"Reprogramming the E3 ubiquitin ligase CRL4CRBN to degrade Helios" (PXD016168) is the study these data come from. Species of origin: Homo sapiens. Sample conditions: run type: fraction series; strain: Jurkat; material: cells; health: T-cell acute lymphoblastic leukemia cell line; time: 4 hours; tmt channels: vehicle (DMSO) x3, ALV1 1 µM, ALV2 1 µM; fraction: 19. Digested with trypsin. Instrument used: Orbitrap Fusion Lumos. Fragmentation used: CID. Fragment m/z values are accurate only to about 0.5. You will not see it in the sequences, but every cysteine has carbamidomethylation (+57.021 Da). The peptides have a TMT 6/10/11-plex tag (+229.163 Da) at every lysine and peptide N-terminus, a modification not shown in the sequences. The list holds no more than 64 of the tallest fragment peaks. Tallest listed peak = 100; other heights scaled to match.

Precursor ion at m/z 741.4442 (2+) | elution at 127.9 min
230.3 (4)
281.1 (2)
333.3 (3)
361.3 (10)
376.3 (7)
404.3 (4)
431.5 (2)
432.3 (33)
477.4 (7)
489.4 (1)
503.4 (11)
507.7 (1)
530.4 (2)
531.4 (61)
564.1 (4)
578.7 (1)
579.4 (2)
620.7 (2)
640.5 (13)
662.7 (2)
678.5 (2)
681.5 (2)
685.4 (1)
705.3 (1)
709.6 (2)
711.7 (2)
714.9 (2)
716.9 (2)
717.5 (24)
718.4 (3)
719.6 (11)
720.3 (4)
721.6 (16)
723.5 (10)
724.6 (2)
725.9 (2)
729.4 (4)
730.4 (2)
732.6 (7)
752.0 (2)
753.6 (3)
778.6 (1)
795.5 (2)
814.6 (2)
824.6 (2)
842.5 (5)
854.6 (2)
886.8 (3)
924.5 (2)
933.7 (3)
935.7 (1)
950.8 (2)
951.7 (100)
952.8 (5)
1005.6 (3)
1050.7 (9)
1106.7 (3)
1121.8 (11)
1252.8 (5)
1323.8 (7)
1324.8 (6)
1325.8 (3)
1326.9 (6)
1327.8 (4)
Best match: MAVPTIYTK [99%]
PTMs: only the fixed ones
Chemical formula: C63[13C]8H118N12[15N]2O17S
Calculated mass: 1480.8729 Da
Error: +0.6 ppm
Share of listed intensity explained: 67%
Bond coverage: 8 of 8
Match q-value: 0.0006
Source protein: Malonate--CoA ligase ACSF3, mitochondrial (ACSF3, Q4G176)
Residues: 291-299
Measured neutral mass: 1480.874 Da
Matched peaks:
y(1) 376.3
y(2) 477.4
y(3) 640.5
y(4) 753.6
y(5) 854.6
y(6) 951.7
y(7) 1050.7
y(8) 1121.8
b(1) 361.3
b(2) 432.3
b(3) 531.4
b(5) 729.4
b(6) 842.5
b(7) 1005.6
b(8) 1106.7
y(6)-H2O 933.7
b(6)-H2O 824.6
a(1) 333.3
a(2) 404.3
a(3) 503.4
a(6) 814.6
precursor-H2O++ 732.6
b(5) M+1 730.4
y(6) M+1 952.8